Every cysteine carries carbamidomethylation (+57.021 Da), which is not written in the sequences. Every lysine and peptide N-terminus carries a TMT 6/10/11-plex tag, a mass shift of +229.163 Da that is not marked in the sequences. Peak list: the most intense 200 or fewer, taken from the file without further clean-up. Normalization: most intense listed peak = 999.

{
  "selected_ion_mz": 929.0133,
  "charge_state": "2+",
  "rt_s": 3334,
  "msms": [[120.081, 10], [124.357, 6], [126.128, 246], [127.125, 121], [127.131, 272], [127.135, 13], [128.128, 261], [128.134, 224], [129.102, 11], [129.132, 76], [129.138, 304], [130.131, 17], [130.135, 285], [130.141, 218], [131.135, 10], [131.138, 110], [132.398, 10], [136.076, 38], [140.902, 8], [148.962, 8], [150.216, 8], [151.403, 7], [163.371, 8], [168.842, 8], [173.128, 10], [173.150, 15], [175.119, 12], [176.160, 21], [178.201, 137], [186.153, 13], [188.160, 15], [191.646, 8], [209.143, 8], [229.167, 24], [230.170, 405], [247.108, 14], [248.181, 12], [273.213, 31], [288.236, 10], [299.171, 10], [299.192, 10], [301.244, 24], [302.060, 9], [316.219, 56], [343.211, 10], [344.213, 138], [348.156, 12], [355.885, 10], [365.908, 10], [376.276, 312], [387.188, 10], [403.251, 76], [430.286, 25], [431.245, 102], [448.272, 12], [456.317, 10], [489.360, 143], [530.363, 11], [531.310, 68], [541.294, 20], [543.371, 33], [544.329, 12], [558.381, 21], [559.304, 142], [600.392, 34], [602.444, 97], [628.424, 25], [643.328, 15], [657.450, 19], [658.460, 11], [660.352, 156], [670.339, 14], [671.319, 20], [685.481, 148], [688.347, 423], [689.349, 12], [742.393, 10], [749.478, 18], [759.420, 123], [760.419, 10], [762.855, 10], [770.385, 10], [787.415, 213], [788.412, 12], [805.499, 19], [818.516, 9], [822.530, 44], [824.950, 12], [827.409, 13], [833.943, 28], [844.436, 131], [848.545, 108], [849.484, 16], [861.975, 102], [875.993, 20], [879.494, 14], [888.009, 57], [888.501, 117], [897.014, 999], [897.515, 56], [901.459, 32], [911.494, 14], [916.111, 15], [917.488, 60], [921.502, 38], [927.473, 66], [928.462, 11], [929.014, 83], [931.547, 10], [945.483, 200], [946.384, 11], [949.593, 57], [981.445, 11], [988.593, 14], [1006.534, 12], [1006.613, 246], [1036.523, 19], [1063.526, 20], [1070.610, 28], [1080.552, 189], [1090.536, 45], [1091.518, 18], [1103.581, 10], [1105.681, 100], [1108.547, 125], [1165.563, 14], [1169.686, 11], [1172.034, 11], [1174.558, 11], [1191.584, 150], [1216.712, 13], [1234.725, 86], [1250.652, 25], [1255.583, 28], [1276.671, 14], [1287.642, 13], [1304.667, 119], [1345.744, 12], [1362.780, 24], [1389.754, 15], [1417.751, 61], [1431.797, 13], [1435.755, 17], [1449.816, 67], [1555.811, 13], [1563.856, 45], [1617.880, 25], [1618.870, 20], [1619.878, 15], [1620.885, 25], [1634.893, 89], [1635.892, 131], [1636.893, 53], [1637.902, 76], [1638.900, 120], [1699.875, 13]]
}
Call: NSQEVGTYM[Oxidation]LLK, almost certain
Monoisotopic mass: 1856.0119 Da
Explained intensity: 78%
Species: Mus musculus
Residues whose order the peaks leave open: none
Interpreted peaks:
126.128	reporter
127.125	reporter
127.131	reporter
127.135	reporter
128.128	reporter
128.134	reporter
129.132	reporter
129.138	reporter
130.131	reporter
130.135	reporter
130.141	reporter
131.135	reporter
131.138	reporter
136.076	imm. Y
230.170	intact tag
316.219	a1
344.213	b1
376.276	y1
387.188	EVGT internal
403.251	a2
431.245	b2
489.360	y2
531.310	a3
541.294	b3-H2O
559.304	b3
602.444	y3
660.352	a4
670.339	b4-H2O
671.319	b4-NH3
685.481	y4-CH4SO
688.347	b4
689.349	b4 iso1
749.478	y4
759.420	a5
760.419	a5 iso1
770.385	b5-NH3
787.415	b5
788.412	b5 iso1
827.409	b6-NH3
844.436	b6
848.545	y5-CH4SO
897.014	prec-CH4SO++
897.515	prec-CH4SO++ iso1
917.488	a7
929.014	prec++
945.483	b7
949.593	y6-CH4SO
1006.613	y7-CH4SO
1070.610	y7
1080.552	a8
1090.536	b8-H2O
1091.518	b8-NH3
1105.681	y8-CH4SO
1108.547	b8
1169.686	y8
1191.584	b9-CH4SO
1234.725	y9-CH4SO
1255.583	b9
1304.667	b10-CH4SO
1362.780	y10-CH4SO
1417.751	b11-CH4SO
1449.816	y11-CH4SO

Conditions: The sample originates from Mus musculus. Conditions of this sample: run type: fraction series; material: liver; genotype: Hlcs floxed; time: 24 h fasted; tmt mix: eGFP-injected control and iCre-injected Hlcs liver knockout; fraction: 4. Proteolysis was carried out with trypsin. Mass spectrometer: Orbitrap Fusion Lumos. Fragmentation method: HCD.